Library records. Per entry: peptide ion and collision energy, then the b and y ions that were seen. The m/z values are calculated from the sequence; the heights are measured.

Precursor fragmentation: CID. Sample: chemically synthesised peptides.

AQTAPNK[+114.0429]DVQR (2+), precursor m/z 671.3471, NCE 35
200.1030   4 b2 / 301.1506   8 b3 / 303.1775   3 y2 / 372.1878   8 b4 / 402.2459   9 y3 /
485.7569   52 y7++ / 517.2729   10 y4 / 521.2755   20 y8++ / 571.7993   50 y9++ / 635.8286   1 y10++ /
759.4108   4 y5 / 825.4213   4 b7 / 873.4537   4 y6 / 940.4483   6 b8 / 970.5065   100 y7 /
1039.5167   2 b9 / 1041.5436   23 y8 / 1142.5913   16 y9 / 1167.5753   2 b10

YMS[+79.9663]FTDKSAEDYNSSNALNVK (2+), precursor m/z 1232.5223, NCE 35
360.2242   5 y3 / 462.1094   2 b3 / 473.3082   9 y4 / 544.3453   14 y5 / 658.3882   8 y6 /
678.2467   2 b11++ / 710.2255   5 b5 / 712.8362   1 y13++ / 745.4203   12 y7 / 816.7998   2 b13++ /
820.3997   13 y15++ / 825.2525   14 b6 / 832.4523   24 y8 / 877.9132   4 y16++ / 903.8318   2 b15++ /
928.4371   15 y17++ / 946.4952   28 y9 / 953.3475   5 b7 / 996.3719   9 b17++ / 1001.9713   100 y18++ /
1040.3795   6 b8 / 1052.9139   10 b18++ / 1085.4705   24 y19++ / 1109.5586   97 y10 / 1150.9907   6 y20++ /
1159.4696   11 b20++ / 1224.5854   4 y11 / 1240.4592   5 b10 / 1353.6281   20 y12 / 1355.4861   27 b11 /
1424.6652   18 y13 / 1511.6973   40 y14 / 1518.5494   6 b12 / 1632.5924   5 b13 / 1639.7922   34 y15 /
1719.6244   4 b14 / 1754.8191   5 y16 / 1855.8668   7 y17 / 1920.6993   4 b16 / 1991.7365   5 b17

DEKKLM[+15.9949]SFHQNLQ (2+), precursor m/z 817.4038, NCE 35
260.1605   2 y2 / 373.1718   4 b3 / 501.2667   4 b4 / 502.2620   8 y4 / 614.3508   14 b5 /
630.8057   8 b10++ / 631.3215   2 y10++ / 639.3209   29 y5 / 687.8271   24 b11++ / 695.3690   35 y11++ /
744.3692   100 b12++ / 759.8903   41 y12++ / 761.3862   18 b6 / 786.3893   18 y6 / 848.4182   6 b7 /
873.4213   20 y7 / 995.4866   14 b8 / 1020.4567   16 y8 / 1132.5455   16 b9 / 1133.5408   24 y9 /
1260.6041   10 b10 / 1261.6357   16 y10 / 1374.6471   2 b11

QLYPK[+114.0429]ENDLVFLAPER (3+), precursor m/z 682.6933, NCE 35
242.1499   6 b2 / 366.7056   8 y6++ / 401.2143   37 y3 / 405.2133   31 b3 / 416.2398   2 y7++ /
472.2514   72 y4 / 472.7818   12 y8++ / 502.2660   2 b4 / 530.2953   1 y9++ / 551.7618   3 b8++ /
585.3355   47 y5 / 587.3168   3 y10++ / 608.3038   8 b9++ / 651.8381   3 y11++ / 657.8381   16 b10++ /
731.3723   6 b11++ / 732.4039   100 y6 / 744.4039   1 b5 / 772.9070   3 y12++ / 787.9143   8 b12++ /
821.4334   16 y13++ / 823.4329   8 b13++ / 831.4723   25 y7 / 873.4465   2 b6 / 902.9650   25 y14++ /
936.4805   1 b15++ / 944.5564   3 y8 / 959.5071   3 y15++ / 1059.5834   2 y9 / 1102.5164   1 b8 /
1215.6005   1 b9 / 1314.6688   1 b10

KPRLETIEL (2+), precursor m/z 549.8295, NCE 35
261.1445   3 y2 / 363.2189   1 b6++ / 419.7609   17 b7++ / 475.2762   9 y4 / 484.2822   100 b8++ /
624.3828   6 b5 / 725.4304   3 b6 / 838.5145   25 b7 / 873.5040   2 y7 / 967.5571   5 b8 /
970.5568   7 y8

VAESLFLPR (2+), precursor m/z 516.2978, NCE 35
171.1128   10 b2 / 175.1190   4 y1 / 272.1717   43 y2 / 300.1554   9 b3 / 385.2558   42 y3 /
387.1874   6 b4 / 431.2451   12 y7++ / 466.7636   3 y8++ / 500.2715   45 b5 / 532.3242   100 y4 /
645.4083   16 y5 / 647.3399   38 b6 / 732.4403   30 y6 / 760.4240   27 b7 / 857.4767   2 b8 /
861.4828   33 y7 / 932.5200   5 y8

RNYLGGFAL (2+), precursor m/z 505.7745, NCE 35
203.1390   14 y2 / 350.2074   2 y3 / 404.7086   15 b7++ / 407.2289   2 y4 / 434.2146   3 b3 /
440.2272   100 b8++ / 464.2504   8 y5 / 547.2987   12 b4 / 577.3344   3 y6 / 604.3202   4 b5 /
661.3416   5 b6 / 808.4100   38 b7 / 879.4471   36 b8

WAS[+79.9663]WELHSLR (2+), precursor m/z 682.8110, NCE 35
258.1237   4 b2 / 288.2030   5 y2 / 313.1927   2 y5++ / 375.2350   16 y3 / 377.7140   2 y6++ /
425.1221   8 b3 / 470.7536   17 y7++ / 495.6971   4 b7++ / 512.2939   22 y4 / 539.2131   5 b8++ /
554.2528   32 y8++ / 589.7714   18 y9++ / 595.7551   5 b9++ / 611.2014   7 b4 / 625.3780   100 y5 /
740.2440   3 b5 / 754.4206   11 y6 / 853.3280   2 b6 / 940.4999   24 y7 / 990.3870   6 b7 /
1077.4189   2 b8 / 1107.4983   5 y8 / 1178.5354   2 y9 / 1190.5031   2 b9

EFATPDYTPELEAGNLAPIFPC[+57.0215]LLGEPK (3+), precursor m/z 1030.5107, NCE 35
348.1554   2 b3 / 373.2082   1 y3 / 430.2296   2 y4 / 449.2031   9 b4 / 457.2442   4 y8++ /
530.7784   4 y9++ / 543.3137   3 y5 / 546.2559   2 b5 / 587.3204   2 y10++ / 635.8469   22 y11++ /
656.3978   2 y6 / 661.2828   2 b6 / 671.3654   11 y12++ / 727.9074   2 y13++ / 784.9289   4 y14++ /
813.4396   6 y15++ / 816.4284   4 y7 / 824.3461   16 b7 / 848.9582   2 y16++ / 913.4811   33 y8 /
925.3938   18 b8 / 970.0215   4 y18++ / 1022.4465   3 b9 / 1034.5428   2 y19++ / 1060.5496   24 y9 /
1083.0692   6 y20++ / 1133.5930   5 y21++ / 1151.4891   4 b10 / 1173.6337   4 y10 / 1215.1246   3 y22++ /
1264.5732   6 b11 / 1270.6864   100 y11 / 1272.6382   42 y23++ / 1321.1646   4 y24++ / 1341.7235   22 y12 /
1371.6884   9 y25++ / 1393.6158   3 b12 / 1407.2069   1 y26++ / 1454.8076   3 y13 / 1464.6530   3 b13 /
1480.7412   1 y27++ / 1521.6744   3 b14 / 1568.8505   1 y14 / 1635.7173   1 b15 / 1748.8014   5 b16 /
1819.8385   13 b17

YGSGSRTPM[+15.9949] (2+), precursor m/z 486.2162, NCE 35
166.0532   18 y1 / 221.0921   55 b2 / 263.1060   92 y2 / 304.1471   2 y5++ / 308.1241   37 b3 /
355.1668   12 b7++ / 364.1537   20 y3 / 365.1456   22 b4 / 376.1738   75 y7++ / 403.6932   24 b8++ /
404.6845   24 y8++ / 452.1776   14 b5 / 520.2548   27 y4 / 607.2868   55 y5 / 608.2787   37 b6 /
664.3083   69 y6 / 709.3264   80 b7 / 751.3403   100 y7 / 806.3792   6 b8 / 808.3618   39 y8

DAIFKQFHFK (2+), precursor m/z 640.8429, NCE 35
294.1812   21 y2 / 300.1554   12 b3 / 353.6872   6 y5++ / 417.7347   6 y6++ / 431.2401   9 y3 /
447.2238   6 b4 / 491.2689   27 y7++ / 494.2560   48 b8++ / 547.8109   52 y8++ / 567.7902   30 b9++ /
575.3188   24 b5 / 578.3085   39 y4 / 583.3295   100 y9++ / 703.3774   18 b6 / 706.3671   33 y5 /
834.4621   33 y6 / 850.4457   6 b7 / 981.5305   33 y7 / 987.5047   24 b8 / 1134.5731   18 b9

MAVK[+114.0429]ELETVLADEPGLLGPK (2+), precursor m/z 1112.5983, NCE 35
414.2711   7 y4 / 527.3552   3 y5 / 544.2912   7 b4 / 584.3766   6 y6 / 614.8339   1 b10++ /
650.3525   1 b11++ / 655.3718   2 y13++ / 673.3338   9 b5 / 681.4294   74 y7 / 772.3873   2 b13++ /
786.4178   14 b6 / 810.4720   53 y8 / 849.4244   1 b15++ / 905.9664   3 b16++ / 915.4604   22 b7 /
925.4989   63 y9 / 962.5084   11 b17++ / 991.0192   1 b18++ / 996.5360   100 y10 / 1011.5595   5 y18++ /
1016.5081   15 b8 / 1039.5455   1 b19++ / 1047.0781   3 y19++ / 1115.5765   3 b9 / 1208.6885   30 y12 /
1228.6606   41 b10 / 1299.6978   32 b11 / 1309.7362   42 y13 / 1414.7246   18 b12 / 1438.7788   27 y14 /
1543.7672   23 b13 / 1551.8628   20 y15 / 1680.9054   15 y16 / 1810.9255   4 b16 / 1924.0096   10 b17 /
1981.0310   5 b18

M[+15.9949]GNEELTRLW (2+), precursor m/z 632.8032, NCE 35
205.0641   23 b2 / 318.1812   21 y2 / 319.1071   10 b3 / 409.2320   2 y6++ / 448.1497   12 b4 /
473.7533   3 y7++ / 474.2823   100 y3 / 530.7582   69 b9++ / 559.2855   10 y9++ / 575.3300   46 y4 /
577.1923   16 b5 / 688.4141   31 y5 / 690.2763   11 b6 / 791.3240   9 b7 / 817.4567   24 y6 /
946.4993   16 y7 / 947.4251   41 b8 / 1060.5092   51 b9 / 1117.5636   2 y9

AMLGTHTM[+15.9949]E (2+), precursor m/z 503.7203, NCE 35
148.0604   3 y1 / 203.0849   40 b2 / 295.0958   4 y2 / 316.1689   15 b3 / 317.6287   3 y5++ /
356.6760   3 b7++ / 373.1904   5 b4 / 396.1435   6 y3 / 402.6815   65 y7++ / 430.1937   11 b8++ /
468.2017   18 y8++ / 474.2381   4 b5 / 533.2025   6 y4 / 611.2970   5 b6 / 634.2501   9 y5 /
691.2715   65 y6 / 712.3447   5 b7 / 804.3557   100 y7 / 859.3801   14 b8